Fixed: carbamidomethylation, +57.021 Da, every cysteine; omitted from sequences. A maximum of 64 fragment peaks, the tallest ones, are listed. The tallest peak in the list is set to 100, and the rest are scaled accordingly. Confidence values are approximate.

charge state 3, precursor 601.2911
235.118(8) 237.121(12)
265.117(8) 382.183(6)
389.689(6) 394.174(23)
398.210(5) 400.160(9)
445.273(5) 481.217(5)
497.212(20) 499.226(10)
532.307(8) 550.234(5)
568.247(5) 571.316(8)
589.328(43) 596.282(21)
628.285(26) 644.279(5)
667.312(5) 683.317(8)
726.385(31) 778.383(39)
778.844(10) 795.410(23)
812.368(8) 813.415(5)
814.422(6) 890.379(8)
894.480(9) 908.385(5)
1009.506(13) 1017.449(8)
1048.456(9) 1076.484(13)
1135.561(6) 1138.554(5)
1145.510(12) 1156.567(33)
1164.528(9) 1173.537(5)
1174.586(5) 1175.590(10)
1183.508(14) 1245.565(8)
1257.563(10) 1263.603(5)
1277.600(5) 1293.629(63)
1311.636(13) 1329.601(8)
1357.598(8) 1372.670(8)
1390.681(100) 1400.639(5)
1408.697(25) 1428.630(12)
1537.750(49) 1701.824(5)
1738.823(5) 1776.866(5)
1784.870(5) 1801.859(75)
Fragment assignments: no assignments
Likeliest peptide: none found

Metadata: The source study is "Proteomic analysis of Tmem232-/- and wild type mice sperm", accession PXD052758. Origin (species): Mus musculus. Experimental condition: material: sperm from caudal epididymis; time: 8 weeks old; multiplexed genotypes: Tmem232 knockout and wild type. For digestion, trypsin was used. Data were collected on timsTOF Pro. Charge deconvolution was applied to those fragments whose charge was readable.